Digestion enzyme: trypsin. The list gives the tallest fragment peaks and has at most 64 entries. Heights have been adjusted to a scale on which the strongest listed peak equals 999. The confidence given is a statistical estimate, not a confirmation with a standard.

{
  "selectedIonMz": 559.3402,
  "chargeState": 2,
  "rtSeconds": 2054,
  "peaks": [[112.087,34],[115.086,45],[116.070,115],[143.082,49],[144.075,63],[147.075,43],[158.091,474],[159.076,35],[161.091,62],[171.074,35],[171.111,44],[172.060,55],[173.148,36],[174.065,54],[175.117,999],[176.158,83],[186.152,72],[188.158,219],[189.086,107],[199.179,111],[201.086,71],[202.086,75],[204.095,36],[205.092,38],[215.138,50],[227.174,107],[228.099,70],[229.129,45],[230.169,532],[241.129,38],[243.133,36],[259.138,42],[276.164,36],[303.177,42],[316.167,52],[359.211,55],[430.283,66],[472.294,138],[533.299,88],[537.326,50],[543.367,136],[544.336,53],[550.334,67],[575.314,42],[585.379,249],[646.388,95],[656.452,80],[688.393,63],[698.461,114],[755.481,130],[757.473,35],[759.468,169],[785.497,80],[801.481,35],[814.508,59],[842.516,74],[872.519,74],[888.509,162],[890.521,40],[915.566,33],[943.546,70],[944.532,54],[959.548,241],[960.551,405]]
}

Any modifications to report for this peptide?
Yes, namely a TMT 6/10/11-plex tag on the N-terminus.

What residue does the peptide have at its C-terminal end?
R = arginine.

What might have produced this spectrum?
* [+229.1629]-ELLLGSTR (prob. 0.99)

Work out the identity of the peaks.
m/z 175.117: y1
m/z 230.169: intact tag
m/z 158.091: y1-NH3
m/z 585.379: b3
m/z 759.468: y7
m/z 472.294: b2
m/z 755.481: b5
m/z 698.461: b4
m/z 646.388: y6
m/z 533.299: y5
m/z 842.516: b6
m/z 550.334: p-H2O^2
m/z 359.211: b1
m/z 259.138: y2-NH3
m/z 276.164: y2
m/z 112.087: imm. R-NH3

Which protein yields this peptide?
Protein kinase domain-containing protein (HaLaN_17347, A0A699ZC37, Haematococcus lacustris), residues 157 to 164 (other genes whose proteins hold it: 1).

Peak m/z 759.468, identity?
The peak at m/z 759.468 is assigned to y7, which represents the last 7 residues (LLLGSTR), charge 1+.